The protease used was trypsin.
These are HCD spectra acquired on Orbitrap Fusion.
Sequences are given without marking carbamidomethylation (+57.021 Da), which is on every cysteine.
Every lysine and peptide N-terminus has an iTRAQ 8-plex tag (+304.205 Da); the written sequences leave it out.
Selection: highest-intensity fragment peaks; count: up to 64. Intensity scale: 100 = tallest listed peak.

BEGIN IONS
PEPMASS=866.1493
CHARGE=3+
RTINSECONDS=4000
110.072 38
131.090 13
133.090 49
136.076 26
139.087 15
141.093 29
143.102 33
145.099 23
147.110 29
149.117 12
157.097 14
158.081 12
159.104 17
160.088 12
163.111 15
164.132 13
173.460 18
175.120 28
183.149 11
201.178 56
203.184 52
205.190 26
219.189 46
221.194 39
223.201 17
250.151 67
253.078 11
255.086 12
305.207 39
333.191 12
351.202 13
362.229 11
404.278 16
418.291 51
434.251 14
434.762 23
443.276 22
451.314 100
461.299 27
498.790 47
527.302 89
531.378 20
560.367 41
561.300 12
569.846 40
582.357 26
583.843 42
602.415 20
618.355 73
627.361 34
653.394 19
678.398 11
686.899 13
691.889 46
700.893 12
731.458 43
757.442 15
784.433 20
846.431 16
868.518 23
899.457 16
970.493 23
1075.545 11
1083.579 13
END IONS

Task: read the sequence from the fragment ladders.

The precursor has m/z 866.1493 and charge 3+, which gives a neutral mass of 2595.426 Da.

y ions: C-terminus first, starting mass water plus a proton (19.018):
y1 451.314: +432.296 = K(+304.21)
y2 582.357: +131.043 = M
y3 653.394: +71.037 = A
y4 784.433: +131.039 = M
y5 899.457: +115.024 = D
y6 970.493: +71.036 = A
y7 1083.579: +113.086 = L/I
The last y ion falls 1512.85 short of MH+, which corresponds to an unread stretch

Reading from the N-terminal end, the b series starts at a proton (1.007):
b1 418.291: +417.284 = L/I with the terminal +304.21
b2 531.378: +113.087 = L/I
b3 602.415: +71.037 = A
b4 731.458: +129.043 = E
b5 868.518: +137.060 = H

From b 868.518, y 1083.579 and the neutral mass: 645.34 = an unread stretch

These singly charged ions give only part of the sequence: LLAEH[gap 645.34]LADMAMK. L stands for leucine or isoleucine, which have the same mass.

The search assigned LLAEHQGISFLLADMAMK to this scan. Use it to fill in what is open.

645.34: QGISFL, 645.349 by calculation
Its calculated mass is 2595.438 Da, and the precursor gives 2595.426.

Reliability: 0.99
Peak assignments: imm H (110.072), b1+ (418.291), b5++ (434.762), y1+ (451.314), b6++ (498.790), b7++ (527.302), b2+ (531.378), y2+ (582.357), b8++ (583.843), b3+ (602.415), b9-H2O++ (618.355), b9++ (627.361), y3+ (653.394), b10-H2O++ (691.889), b10++ (700.893), b4+ (731.458), b11++ (757.442), y4+ (784.433), b5+ (868.518), y5+ (899.457), y6+ (970.493), y7+ (1083.579)